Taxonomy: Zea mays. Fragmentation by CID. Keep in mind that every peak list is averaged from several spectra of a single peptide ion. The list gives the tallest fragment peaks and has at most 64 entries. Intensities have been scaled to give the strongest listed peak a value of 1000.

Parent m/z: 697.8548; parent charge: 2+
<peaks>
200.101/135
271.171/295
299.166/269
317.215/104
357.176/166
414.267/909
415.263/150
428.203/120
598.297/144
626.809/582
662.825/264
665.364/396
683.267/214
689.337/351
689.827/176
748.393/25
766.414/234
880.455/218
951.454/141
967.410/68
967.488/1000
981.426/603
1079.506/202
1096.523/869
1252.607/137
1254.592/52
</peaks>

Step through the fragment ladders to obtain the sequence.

Taking the precursor at m/z 697.8548 with its charge of 2+, we get a neutral mass of 1393.695 Da.

y ions, from the C-terminus, starting at water plus a proton (19.018):
y(n) 317.215: +298.197 = an unassigned stretch
y(n) 414.267: +97.052 = P
y(n) 665.364: +251.097 = possibly H + N
y(n) 766.414: +101.050 = T
y(n) 880.455: +114.041 = N
y(n) 967.488: +87.033 = S
y(n) 1096.523: +129.035 = E
y(n) 1252.607: +156.084 = possibly R, or G + V
Difference between MH+ and the last y ion: 142.10 = an unassigned stretch

b-ion series, N-terminus onward, starting at 1.007 (a proton):
b(n) 200.101: +199.094 = possibly A + Q
b(n) 299.166: +99.065 = V
b(n) 428.203: +129.037 = E
b(n) 981.426: +553.223 = an unassigned stretch

Across the two ladders, b 200.101 to the complement of y 1252.607: 57.00 = G

The steps fix {142.10}GVESNT{251.097}P{298.197}, where a mass stands for residues that they leave open.

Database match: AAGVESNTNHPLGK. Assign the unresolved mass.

142.10: AA, 142.074 by calculation
251.097: NH, 251.102 by calculation
298.197: LGK, 298.200 by calculation
Its calculated mass is 1393.695 Da, and the precursor gives 1393.695.

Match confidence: 99%
Fragment ions: 317.215 is y3, 414.267 is y4, 665.364 is y6, 766.414 is y7, 880.455 is y8, 967.488 is y9, 1096.523 is y10, 598.297 is y11^2, 1252.607 is y12, 626.809 is y12^2, 200.101 is b3, 299.166 is b4, 428.203 is b5, 981.426 is b10, 748.393 is y7-18, 1079.506 is y10-17, 271.171 is a4, 689.337 is parent-17^2, 357.176 is int(AGVE), 689.827 is parent-17^2 iso1